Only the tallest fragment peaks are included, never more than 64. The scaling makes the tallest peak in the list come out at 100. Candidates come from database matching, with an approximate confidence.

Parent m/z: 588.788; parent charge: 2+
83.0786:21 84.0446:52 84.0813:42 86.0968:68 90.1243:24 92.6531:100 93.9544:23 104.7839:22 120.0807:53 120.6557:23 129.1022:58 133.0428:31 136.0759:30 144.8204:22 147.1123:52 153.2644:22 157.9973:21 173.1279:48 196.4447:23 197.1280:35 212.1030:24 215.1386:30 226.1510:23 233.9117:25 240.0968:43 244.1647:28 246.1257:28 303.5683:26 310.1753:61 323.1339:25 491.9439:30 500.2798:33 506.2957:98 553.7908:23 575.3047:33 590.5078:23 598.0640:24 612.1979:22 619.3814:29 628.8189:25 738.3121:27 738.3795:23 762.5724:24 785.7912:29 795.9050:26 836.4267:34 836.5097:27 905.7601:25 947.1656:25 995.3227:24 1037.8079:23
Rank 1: (pyro)-QQTGC(cam)LPVYK - 99%
Modifications: cyclisation to pyroglutamate on the N-terminus and carbamidomethylation on C5
Elemental formula: C52H81N13O16S
Bonds covered: 6 of 9
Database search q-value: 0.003
Protein match: Septin-type G domain-containing protein (A0A671X106)
Species: Sparus aurata
Neutral mass: 1175.561 Da
Order not fixed by the main ion series: Q1-Q2, G4-C5, P7-V8
Identified fragments: 147.1123: y1, 310.1753: y2, 506.2957: y4, 619.3814: y5, 836.4267: y7, 240.0968: b2, 129.1022: y1-H2O, 323.1339: b3-H2O, 84.0446: a1, 212.1030: a2, 84.0813: imm(K-NH3), 86.0968: imm(L/I), 133.0428: imm(C(cam)), 136.0759: imm(Y)

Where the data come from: The sample was prepared from Sparus aurata. Proteins were digested with trypsin. Run on Q Exactive.